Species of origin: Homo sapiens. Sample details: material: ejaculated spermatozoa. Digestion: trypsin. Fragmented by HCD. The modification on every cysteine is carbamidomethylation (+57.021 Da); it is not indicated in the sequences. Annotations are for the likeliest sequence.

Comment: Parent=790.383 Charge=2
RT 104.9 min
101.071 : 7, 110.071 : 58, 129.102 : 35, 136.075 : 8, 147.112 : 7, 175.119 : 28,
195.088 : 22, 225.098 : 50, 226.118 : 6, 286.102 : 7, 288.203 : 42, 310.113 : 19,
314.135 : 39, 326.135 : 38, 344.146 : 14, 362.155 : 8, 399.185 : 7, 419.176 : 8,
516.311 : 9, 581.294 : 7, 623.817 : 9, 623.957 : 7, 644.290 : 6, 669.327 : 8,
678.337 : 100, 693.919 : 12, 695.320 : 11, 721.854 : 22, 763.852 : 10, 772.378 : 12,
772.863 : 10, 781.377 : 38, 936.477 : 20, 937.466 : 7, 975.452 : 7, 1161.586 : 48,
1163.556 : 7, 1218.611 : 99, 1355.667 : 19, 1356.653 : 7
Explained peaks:
175.119	y1
288.203	y2
516.311	y4
936.477	y8
1161.586	y10
581.294	y10^2
1218.611	y11
1355.667	y12
678.337	y12^2
721.854	y13^2
225.098	b2
362.155	b3
419.176	b4
644.290	b6
772.378	y7-NH3
669.327	y12-H2O^2
344.146	b3-H2O
781.377	precursor-H2O^2
195.088	internal-HG
226.118	internal-PQ
101.071	Q immonium
110.071	H immonium
Candidate sequences:
- HSHGPQFGSEVELR (99%)
Mods: none
Molecular formula: C68H102N22O22
Calculated monoisotopic mass: 1578.7539 Da
Share of listed intensity explained: 72%
Backbone bonds with an ion: 8 of 13
Precursor neutral mass: 1578.751 Da